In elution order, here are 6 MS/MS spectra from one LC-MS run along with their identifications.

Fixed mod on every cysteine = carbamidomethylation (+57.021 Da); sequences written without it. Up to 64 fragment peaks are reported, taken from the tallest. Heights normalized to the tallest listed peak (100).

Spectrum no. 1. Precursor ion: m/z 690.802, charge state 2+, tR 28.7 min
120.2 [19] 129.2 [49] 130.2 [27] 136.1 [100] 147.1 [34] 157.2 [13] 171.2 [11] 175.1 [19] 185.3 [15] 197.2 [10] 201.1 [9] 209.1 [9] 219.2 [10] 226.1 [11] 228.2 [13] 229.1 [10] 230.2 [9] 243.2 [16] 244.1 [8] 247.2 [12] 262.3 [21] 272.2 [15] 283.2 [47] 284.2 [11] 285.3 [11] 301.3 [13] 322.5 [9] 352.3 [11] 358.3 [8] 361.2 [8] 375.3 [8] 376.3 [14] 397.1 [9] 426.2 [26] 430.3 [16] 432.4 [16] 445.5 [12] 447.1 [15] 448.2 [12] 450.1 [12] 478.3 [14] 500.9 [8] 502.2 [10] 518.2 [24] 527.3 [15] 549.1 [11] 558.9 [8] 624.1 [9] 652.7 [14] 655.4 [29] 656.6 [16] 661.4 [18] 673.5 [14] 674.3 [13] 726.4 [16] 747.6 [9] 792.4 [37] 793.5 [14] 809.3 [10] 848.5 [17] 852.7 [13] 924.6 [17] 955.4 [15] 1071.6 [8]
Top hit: YFDYHHAANDK
Assignment confidence: 99%
Elemental formula: C63H81N17O19 | Calculated monoisotopic mass: 1379.5895 Da | Measured neutral mass: 1379.589 Da
Assigned peaks: 147.1 is y1 | 262.3 is y2 | 376.3 is y3 | 447.1 is y4 | 518.2 is y5 | 655.4 is y6 | 792.4 is y7 | 955.4 is y8 | 478.3 is y8^2 | 426.2 is b3 | 726.4 is b5 | 129.2 is y1-18 | 358.3 is y3-18 | 283.2 is a2 | 120.2 is immonium F | 656.6 is y6 isotope | 793.5 is y7 isotope

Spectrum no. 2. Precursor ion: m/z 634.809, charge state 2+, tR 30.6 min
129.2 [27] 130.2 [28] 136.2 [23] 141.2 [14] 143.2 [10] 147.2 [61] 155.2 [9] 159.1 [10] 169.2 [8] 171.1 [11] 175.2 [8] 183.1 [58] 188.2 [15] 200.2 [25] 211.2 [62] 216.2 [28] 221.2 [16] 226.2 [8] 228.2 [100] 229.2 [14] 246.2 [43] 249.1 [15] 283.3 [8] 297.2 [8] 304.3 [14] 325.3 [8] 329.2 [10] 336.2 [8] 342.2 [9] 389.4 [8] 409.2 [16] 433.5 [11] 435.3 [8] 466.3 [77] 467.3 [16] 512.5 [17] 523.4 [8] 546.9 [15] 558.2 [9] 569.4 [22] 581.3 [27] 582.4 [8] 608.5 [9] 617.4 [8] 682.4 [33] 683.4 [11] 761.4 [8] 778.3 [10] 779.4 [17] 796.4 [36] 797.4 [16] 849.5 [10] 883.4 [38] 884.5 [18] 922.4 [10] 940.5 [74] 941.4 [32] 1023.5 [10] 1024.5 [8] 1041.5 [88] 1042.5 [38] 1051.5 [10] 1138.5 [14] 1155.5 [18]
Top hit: LNTGSNTDGYVK
Assignment confidence: 99%
Elemental formula: C53H85N15O21 | Calculated monoisotopic mass: 1267.6044 Da | Measured neutral mass: 1267.603 Da
Assigned peaks: 147.2 is y1 | 246.2 is y2 | 409.2 is y3 | 466.3 is y4 | 581.3 is y5 | 682.4 is y6 | 796.4 is y7 | 883.4 is y8 | 940.5 is y9 | 1041.5 is y10 | 1155.5 is y11 | 228.2 is b2 | 329.2 is b3 | 1023.5 is b10 | 129.2 is y1-18 | 130.2 is y1-17 | 779.4 is y7-17 | 922.4 is y9-18 | 1138.5 is y11-17 | 211.2 is b2-17 | 200.2 is a2 | 136.2 is immonium Y | 467.3 is y4 isotope | 582.4 is y5 isotope | 683.4 is y6 isotope | 797.4 is y7 isotope | 884.5 is y8 isotope | 941.4 is y9 isotope | 1042.5 is y10 isotope

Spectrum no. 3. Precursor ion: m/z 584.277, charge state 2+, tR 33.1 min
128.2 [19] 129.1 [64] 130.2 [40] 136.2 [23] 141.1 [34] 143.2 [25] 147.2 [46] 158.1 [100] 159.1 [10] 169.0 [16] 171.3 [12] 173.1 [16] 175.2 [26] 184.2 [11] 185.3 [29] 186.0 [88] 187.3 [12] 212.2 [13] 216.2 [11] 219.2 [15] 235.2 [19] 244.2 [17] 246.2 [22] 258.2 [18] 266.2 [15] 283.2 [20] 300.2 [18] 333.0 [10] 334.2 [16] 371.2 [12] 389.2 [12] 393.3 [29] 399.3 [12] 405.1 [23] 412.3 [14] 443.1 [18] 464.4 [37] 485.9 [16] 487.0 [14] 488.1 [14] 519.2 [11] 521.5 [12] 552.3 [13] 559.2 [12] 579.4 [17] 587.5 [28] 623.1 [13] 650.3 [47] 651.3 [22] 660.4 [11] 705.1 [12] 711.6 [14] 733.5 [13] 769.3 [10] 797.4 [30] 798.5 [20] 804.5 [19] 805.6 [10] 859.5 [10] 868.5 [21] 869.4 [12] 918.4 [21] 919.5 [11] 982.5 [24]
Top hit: NANAM(ox)ADAFVK
Assignment confidence: 99%
Elemental formula: C49H78N14O17S | Calculated monoisotopic mass: 1166.5390 Da | Measured neutral mass: 1166.539 Da
Assigned peaks: 147.2 is y1 | 246.2 is y2 | 393.3 is y3 | 464.4 is y4 | 579.4 is y5 | 650.3 is y6 | 797.4 is y7 | 399.3 is y7^2 | 868.5 is y8 | 982.5 is y9 | 186.0 is b2 | 300.2 is b3 | 371.2 is b4 | 129.1 is y1-18 | 169.0 is b2-17 | 283.2 is b3-17 | 158.1 is a2 | 651.3 is y6 isotope | 798.5 is y7 isotope | 869.4 is y8 isotope

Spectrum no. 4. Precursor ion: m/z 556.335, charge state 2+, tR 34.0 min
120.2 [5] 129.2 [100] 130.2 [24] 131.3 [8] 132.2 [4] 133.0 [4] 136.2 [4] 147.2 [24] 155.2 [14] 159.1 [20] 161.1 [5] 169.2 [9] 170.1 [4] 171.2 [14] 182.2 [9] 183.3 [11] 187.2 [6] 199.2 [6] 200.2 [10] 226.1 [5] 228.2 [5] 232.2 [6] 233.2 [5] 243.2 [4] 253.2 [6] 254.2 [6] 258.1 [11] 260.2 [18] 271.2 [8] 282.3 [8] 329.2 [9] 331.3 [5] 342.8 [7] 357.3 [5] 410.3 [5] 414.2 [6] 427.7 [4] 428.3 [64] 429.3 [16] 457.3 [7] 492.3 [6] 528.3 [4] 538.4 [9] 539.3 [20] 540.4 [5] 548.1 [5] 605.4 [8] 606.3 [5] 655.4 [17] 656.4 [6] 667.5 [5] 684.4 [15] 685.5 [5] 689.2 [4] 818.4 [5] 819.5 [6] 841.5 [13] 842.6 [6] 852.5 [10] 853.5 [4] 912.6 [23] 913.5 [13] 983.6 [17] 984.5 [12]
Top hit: KAAWVQPALK
Assignment confidence: 99%
Elemental formula: C53H86N14O12 | Calculated monoisotopic mass: 1110.6550 Da | Measured neutral mass: 1110.655 Da
Assigned peaks: 147.2 is y1 | 260.2 is y2 | 331.3 is y3 | 428.3 is y4 | 655.4 is y6 | 841.5 is y7 | 912.6 is y8 | 983.6 is y9 | 492.3 is y9^2 | 200.2 is b2 | 271.2 is b3 | 457.3 is b4 | 684.4 is b6 | 852.5 is b8 | 129.2 is y1-18 | 410.3 is y4-18 | 182.2 is b2-18 | 253.2 is b3-18 | 538.4 is b5-18 | 528.3 is a5 | 539.3 is b5-17 or y5-17 | 159.1 is immonium W | 685.5 is b6 isotope | 842.6 is y7 isotope | 853.5 is b8 isotope | 913.5 is y8 isotope | 984.5 is y9 isotope

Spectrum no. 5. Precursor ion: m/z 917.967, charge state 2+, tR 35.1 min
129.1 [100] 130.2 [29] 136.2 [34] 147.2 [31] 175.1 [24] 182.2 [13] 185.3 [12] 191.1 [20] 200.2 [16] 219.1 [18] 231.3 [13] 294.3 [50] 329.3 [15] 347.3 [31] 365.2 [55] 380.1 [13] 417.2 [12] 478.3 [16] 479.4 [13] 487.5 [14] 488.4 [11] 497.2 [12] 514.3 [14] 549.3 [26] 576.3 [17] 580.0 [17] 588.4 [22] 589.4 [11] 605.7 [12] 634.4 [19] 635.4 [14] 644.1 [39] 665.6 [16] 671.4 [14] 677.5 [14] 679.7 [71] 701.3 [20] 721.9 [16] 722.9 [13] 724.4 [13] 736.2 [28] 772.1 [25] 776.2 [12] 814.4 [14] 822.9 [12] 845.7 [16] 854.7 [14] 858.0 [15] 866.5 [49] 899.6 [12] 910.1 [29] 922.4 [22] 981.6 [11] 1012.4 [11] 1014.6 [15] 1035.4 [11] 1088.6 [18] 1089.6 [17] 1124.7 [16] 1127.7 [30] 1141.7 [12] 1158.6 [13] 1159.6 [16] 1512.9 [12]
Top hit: KAFGTEICNHQAIAFK
Assignment confidence: 99%
Elemental formula: C82H127N23O23S | Calculated monoisotopic mass: 1833.9196 Da | Measured neutral mass: 1833.919 Da
Assigned peaks: 147.2 is y1 | 294.3 is y2 | 365.2 is y3 | 478.3 is y4 | 549.3 is y5 | 677.5 is y6 | 814.4 is y7 | 1088.6 is y9 | 200.2 is b2 | 347.3 is b3 | 634.4 is b6 | 1158.6 is b10 | 580.0 is b10^2 | 644.1 is b11^2 | 679.7 is b12^2 | 129.1 is y1-18 | 182.2 is b2-18 | 329.3 is b3-18

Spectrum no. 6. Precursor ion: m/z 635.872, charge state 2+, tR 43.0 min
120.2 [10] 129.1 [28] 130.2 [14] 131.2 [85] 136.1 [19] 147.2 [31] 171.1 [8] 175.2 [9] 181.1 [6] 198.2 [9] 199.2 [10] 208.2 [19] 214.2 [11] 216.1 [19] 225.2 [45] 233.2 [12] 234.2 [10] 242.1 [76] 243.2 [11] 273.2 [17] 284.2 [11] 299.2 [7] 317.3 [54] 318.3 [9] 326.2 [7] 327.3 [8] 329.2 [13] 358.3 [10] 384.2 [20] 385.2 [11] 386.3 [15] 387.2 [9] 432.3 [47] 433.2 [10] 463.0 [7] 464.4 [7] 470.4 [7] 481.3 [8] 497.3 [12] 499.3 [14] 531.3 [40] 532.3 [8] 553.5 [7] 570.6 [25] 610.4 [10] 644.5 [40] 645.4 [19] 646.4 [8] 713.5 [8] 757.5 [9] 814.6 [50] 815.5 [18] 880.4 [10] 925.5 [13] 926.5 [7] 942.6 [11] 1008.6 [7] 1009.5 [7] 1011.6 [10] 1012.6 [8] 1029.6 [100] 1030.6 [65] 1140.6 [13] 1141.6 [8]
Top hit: (ac)-AQSALLNASILK
Assignment confidence: 99%
Elemental formula: C56H99N15O18 | Calculated monoisotopic mass: 1269.7293 Da | Measured neutral mass: 1269.729 Da
Assigned peaks: 147.2 is y1 | 531.3 is y5 | 645.4 is y6 | 942.6 is y9 | 1029.6 is y10 | 242.1 is b2 | 329.2 is b3 | 1011.6 is b10 | 129.1 is y1-18 | 463.0 is y9-18^2 | 225.2 is b2-17 | 880.4 is b9-18 | 214.2 is a2 | 532.3 is y5 isotope | 646.4 is y6 isotope | 1030.6 is y10 isotope

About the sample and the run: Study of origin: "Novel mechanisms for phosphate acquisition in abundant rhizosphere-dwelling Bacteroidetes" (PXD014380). Taxonomy: Flavobacterium sp. 316. The sample was digested using trypsin. Mass spectrometer: Orbitrap Fusion ETD. Fragment masses are of low resolution, good to about 0.5 m/z.